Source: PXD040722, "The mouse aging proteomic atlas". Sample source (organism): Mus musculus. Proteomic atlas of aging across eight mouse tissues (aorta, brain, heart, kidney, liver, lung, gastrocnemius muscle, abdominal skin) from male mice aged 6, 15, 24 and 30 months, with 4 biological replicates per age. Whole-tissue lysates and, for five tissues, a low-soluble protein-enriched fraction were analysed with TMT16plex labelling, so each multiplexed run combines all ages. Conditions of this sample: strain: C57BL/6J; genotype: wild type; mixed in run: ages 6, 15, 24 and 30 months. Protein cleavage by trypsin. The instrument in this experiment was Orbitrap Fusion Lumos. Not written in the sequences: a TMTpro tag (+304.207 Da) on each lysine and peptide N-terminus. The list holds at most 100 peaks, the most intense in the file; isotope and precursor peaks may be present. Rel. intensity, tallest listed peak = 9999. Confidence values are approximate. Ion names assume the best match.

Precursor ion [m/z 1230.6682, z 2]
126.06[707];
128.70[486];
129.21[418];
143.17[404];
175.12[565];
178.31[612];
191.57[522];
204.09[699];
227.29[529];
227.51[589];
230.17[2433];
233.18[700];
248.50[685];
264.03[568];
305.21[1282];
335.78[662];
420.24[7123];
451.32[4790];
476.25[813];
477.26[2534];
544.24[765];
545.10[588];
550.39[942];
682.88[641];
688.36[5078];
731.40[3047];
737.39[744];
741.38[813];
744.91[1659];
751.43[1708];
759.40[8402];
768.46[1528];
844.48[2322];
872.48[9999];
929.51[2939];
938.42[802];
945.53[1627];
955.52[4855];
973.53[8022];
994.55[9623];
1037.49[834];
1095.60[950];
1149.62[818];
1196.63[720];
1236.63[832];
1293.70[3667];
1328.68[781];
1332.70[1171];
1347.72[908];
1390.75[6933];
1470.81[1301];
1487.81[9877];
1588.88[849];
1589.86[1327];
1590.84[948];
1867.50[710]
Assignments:
305.21	cleaved tag
420.24	b_1
451.32	y_1
477.26	b_2
544.24	int(PEW(+31.99)V)
550.39	y_2
688.36	b_4
731.40	a_5
741.38	b_5-H2O
751.43	y_3-NH3
759.40	b_5
768.46	y_3
844.48	a_6
872.48	b_6
945.53	a_7
955.52	b_7-H2O
973.53	b_7
994.55	y_5
1095.60	y_6
1149.62	b_9-H2O
1293.70	y_8
1347.72	b_11-H2O
1390.75	y_9
1487.81	y_10
Top hit: DGPNALTPPPTTPEW(+31.99)VK
Estimated confidence: probable, 90%
Mods: dioxidation on W15
Chemical formula: C99[13C]14H176N22[15N]4O34
Monoisotopic mass: 2459.3193 Da
Precursor mass error: +1.0 ppm
Share of listed intensity explained: 78%
Bond coverage: 13 of 16
Order taken from the database: P3-N4, P10-T11, P13-E14